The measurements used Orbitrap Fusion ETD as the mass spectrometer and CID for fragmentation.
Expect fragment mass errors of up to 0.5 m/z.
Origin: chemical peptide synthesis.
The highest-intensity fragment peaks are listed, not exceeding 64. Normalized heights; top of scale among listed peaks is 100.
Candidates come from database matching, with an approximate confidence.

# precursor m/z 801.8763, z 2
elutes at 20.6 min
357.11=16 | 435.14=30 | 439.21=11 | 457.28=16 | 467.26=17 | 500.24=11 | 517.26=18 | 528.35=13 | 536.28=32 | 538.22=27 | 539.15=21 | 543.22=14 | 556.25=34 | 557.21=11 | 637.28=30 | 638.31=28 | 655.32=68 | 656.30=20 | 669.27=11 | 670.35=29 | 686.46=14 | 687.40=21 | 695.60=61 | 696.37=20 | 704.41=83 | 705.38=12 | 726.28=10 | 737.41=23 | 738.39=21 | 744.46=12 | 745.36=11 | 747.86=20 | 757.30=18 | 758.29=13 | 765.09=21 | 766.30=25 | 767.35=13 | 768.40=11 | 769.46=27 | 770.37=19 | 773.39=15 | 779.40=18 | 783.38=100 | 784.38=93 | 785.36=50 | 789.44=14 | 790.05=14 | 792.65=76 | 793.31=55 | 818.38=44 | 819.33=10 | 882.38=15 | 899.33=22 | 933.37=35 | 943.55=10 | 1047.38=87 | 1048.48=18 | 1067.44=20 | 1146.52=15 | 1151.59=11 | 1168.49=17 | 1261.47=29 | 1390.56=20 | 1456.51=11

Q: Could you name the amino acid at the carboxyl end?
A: K (lysine).

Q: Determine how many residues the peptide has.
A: It contains 14 residues.

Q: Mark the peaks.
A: y3 (435.14); y4 (536.28); y6 (704.41); y7 (818.38); y8 (933.37); y8++ (467.26); y9 (1047.38); y10 (1146.52); y11 (1261.47); y12 (1390.56); y12++ (695.60); b4 (457.28); b5 (556.25); b6 (670.35); b8 (899.33); b10 (1067.44); b11 (1168.49); b13 (1456.51); b4-H2O (439.21); b5-H2O (538.22); b8-NH3 (882.38); a5 (528.35); a7 (757.30); parent-H2O++ (792.65); b5 M+1 (557.21); y6 M+1 (705.38); y7 M+1 (819.33); y9 M+1 (1048.48)

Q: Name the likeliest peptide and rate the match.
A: IVEDVNDNPATC[Carbamidomethyl]QK [0.99]

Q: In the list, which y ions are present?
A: y3, y4, y6, y7, y8, y9, y10, y11 and y12.